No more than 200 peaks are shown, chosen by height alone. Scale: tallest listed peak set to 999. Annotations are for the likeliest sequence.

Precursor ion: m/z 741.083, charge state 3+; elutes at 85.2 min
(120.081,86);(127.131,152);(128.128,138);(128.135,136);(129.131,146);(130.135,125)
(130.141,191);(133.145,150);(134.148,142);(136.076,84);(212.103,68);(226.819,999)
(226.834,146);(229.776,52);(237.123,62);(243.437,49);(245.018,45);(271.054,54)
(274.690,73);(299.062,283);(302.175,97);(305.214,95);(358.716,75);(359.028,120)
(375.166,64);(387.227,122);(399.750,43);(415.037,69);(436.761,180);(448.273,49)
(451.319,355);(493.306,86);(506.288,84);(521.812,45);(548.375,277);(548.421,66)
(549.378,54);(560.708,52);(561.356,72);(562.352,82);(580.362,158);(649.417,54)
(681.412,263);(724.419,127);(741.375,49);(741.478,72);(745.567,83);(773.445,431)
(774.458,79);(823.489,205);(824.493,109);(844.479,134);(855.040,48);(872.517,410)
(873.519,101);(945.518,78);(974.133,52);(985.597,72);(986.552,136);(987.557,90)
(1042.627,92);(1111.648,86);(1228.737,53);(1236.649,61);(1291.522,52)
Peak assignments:
451.319 → y1 +K[TMTpro]
580.362 → y2 +E
681.412 → y3 +T
844.479 → y4 +Y
945.518 → y5 +T
1236.649 → y8 +GSF
506.288 → b2 +[TMTpro]-NS
773.445 → b5 +PLG
872.517 → b6 +V
985.597 → b7 +I
1042.627 → b8 +G
562.352 → y2-H2O
1111.648 → b9-H2O
120.081 → F immonium
136.076 → Y immonium
305.214 → whole tag
127.131 → reporter ion
128.128 → reporter ion
128.135 → reporter ion
129.131 → reporter ion
130.135 → reporter ion
130.141 → reporter ion
133.145 → reporter ion
134.148 → reporter ion
873.519 → b6 isotope
Shortlist:
1. [TMTpro]-NSPLGVIGSFTYTEK[TMTpro], 0.99
PTMs: a TMTpro tag on the N-terminus and a TMTpro tag on K15 | Molecular formula: C89[13C]14H163N19[15N]4O30 | Monoisotopic mass: 2220.2287 Da | Intensity explained: 46% | Bond coverage: 10 of 14 | Peptide ends: one end was not made by the enzyme | Order not fixed by the main ion series: N1-S2, P3-G5, S9-F10

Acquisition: Digested with trypsin. These spectra were measured on Orbitrap Fusion Lumos.